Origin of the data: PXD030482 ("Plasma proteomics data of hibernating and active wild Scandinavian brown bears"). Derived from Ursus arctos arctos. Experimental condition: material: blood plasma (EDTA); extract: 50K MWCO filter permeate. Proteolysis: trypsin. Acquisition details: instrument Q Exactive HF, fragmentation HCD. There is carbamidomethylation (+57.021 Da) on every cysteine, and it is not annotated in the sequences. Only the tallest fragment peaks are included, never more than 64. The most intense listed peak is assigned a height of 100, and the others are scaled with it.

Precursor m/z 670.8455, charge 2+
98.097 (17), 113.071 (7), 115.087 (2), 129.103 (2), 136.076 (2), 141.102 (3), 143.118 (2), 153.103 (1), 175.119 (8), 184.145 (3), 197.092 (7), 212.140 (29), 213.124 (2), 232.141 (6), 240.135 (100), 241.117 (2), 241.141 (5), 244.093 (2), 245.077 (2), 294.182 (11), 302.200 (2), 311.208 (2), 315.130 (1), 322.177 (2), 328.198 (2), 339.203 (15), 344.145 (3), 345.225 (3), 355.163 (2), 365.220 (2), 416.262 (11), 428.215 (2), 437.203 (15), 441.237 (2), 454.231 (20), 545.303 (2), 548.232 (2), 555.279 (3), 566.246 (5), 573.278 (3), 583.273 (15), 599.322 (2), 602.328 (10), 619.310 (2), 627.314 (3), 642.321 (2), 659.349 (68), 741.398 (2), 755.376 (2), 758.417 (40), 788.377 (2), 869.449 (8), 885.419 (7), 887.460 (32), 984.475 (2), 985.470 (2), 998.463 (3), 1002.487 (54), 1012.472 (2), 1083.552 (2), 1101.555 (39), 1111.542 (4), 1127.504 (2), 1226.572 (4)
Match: [Delta:H(2)C(2)]-VNVDEVGGEALGR - 0.75; another sequence or form - 0.25
Interpreted peaks: b2 (240.14), y7 (659.35), y10 (1002.49), y8 (758.42), y11 (1101.56), y9 (887.46), a2 (212.14), b4 (454.23), a1 (98.10), b5 (583.27), b4-NH3 (437.20), b3 (339.20), y4 (416.26), y6 (602.33), y1 (175.12), y9-H2O (869.45), y2 (232.14), b5-NH3 (566.25), internal VDE (344.15), a5 (555.28), y3 (345.23), y11-H2O (1083.55), y10-H2O isotope (985.47), y7-NH3 (642.32), a3 (311.21), y5 (545.30), y10-H2O (984.48), internal GGE (244.09), y3-NH3 (328.20), internal DE (245.08), b3-NH3 (322.18), internal GGEA (315.13)